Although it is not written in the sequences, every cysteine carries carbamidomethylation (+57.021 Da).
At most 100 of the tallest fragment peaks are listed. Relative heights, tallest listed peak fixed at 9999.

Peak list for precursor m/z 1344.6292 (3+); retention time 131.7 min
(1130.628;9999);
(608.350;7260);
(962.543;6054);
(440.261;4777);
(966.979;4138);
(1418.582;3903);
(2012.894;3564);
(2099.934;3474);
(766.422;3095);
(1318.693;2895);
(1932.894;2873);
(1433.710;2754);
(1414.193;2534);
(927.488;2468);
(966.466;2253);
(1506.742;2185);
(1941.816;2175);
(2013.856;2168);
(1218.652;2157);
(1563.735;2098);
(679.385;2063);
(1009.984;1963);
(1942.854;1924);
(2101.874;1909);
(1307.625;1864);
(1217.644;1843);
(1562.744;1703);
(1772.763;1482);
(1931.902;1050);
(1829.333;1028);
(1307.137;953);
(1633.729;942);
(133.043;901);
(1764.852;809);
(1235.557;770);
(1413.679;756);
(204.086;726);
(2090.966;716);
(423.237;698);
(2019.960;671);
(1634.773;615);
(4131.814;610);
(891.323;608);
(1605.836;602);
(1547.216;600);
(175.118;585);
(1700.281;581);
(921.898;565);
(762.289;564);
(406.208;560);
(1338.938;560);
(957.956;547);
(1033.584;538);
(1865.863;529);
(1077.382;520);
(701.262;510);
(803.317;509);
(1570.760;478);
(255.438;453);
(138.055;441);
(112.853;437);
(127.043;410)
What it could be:
1. TLCEEEEEGQGRPQQAVASPSN(+0.98)AEDTSPAPVSAPAPPAR, moderate
2. TLCEEEEEGQGRPQQAVASPSNAEDTSPAPVSAPAPPAR at M+1, very weak
3. TLCEEEEEGQGRPQQ(+0.98)AVASPSNAEDTSPAPVSAPAPPAR, very weak
4. TLCEEEEEGQGRPQ(+0.98)QAVASPSNAEDTSPAPVSAPAPPAR, very weak
Taxon: Homo sapiens
Explained peaks (top candidate): {"133.043": "immonium C(cam)", "175.118": "y1", "423.237": "y4-NH3", "440.261": "y4", "608.350": "y6", "679.385": "y7", "762.289": "b6", "766.422": "y8", "891.323": "b7", "921.898": "b16++", "957.956": "y20-H2O++", "962.543": "y10", "966.979": "y20++", "1033.584": "y11", "1130.628": "y12", "1217.644": "y13", "1218.652": "y13 isotope", "1235.557": "b23++", "1307.625": "y27++", "1318.693": "y14", "1338.938": "parent-NH3+++", "1414.193": "y29++", "1418.582": "b12", "1506.742": "y31++", "1562.744": "y32-NH3++", "1633.729": "b31++", "1700.281": "y34++", "1764.852": "y35++", "1829.333": "y36++", "1932.894": "y20", "2012.894": "b18", "2019.960": "y21", "2090.966": "y22", "2099.934": "b19"}

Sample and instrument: The biological source of the sample is Homo sapiens. Sample details: fraction: 07. Protease for the digest: trypsin. The fragmentation method was HCD.